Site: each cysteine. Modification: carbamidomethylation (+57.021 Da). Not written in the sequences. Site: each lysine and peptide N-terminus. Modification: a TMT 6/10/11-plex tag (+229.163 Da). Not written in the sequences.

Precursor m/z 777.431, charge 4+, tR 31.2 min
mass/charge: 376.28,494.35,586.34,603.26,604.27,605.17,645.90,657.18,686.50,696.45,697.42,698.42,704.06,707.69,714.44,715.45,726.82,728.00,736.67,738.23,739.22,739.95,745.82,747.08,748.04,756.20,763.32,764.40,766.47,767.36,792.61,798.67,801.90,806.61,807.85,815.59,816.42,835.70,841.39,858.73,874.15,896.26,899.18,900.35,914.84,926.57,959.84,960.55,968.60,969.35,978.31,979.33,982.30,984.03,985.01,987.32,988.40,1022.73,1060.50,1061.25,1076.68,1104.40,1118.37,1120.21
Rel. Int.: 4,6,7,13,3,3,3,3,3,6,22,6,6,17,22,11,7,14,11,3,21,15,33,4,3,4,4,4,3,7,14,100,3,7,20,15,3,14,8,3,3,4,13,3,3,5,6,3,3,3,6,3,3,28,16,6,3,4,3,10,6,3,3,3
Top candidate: EEDCHSPTSKPPKPDQPLK
Assignment confidence: confident
Alternative assignments: none
Chemical formula: C125[13C]16H228N30[15N]4O41S; Theoretical neutral mass: 3105.6940 Da; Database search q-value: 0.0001; Source protein: Eukaryotic translation initiation factor 4B (EIF4B, P23588); Order not shown by the fragments: E1-D3, P7-K10, P11-K13, P14-D15, P17-L18
Fragment assignments: 376.28 y_1+, 586.34 y_3+, 714.44 y_4+, 926.57 y_6+, 739.22 y_9++, 707.69 y_13+++, 736.67 y_14+++, 603.26 b_3+, 763.32 b_4+, 987.32 b_6+, 815.59 b_10++, 728.00 b_13+++, 798.67 b_15+++, 696.45 y_4-H2O+, 697.42 y_4-NH3+, 604.27 b_3+ isotope, 698.42 y_4-NH3+ isotope, 715.45 y_4+ isotope, 988.40 b_6+ isotope

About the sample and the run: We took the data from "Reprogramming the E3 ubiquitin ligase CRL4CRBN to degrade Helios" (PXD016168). Sample: Homo sapiens. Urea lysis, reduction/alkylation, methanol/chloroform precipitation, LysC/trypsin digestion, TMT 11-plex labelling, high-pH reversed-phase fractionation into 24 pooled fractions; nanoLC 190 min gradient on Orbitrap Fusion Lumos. Conditions of this sample: run type: fraction series; strain: Jurkat; material: cells; health: T-cell acute lymphoblastic leukemia cell line; time: 4 hours; tmt channels: vehicle (DMSO) x3, ALV1 1 µM, ALV2 1 µM; fraction: 6. Digestion of the proteins employed trypsin. Instrument used: Orbitrap Fusion Lumos. Fragmentation used: CID. Expect fragment mass errors of up to 0.5 m/z.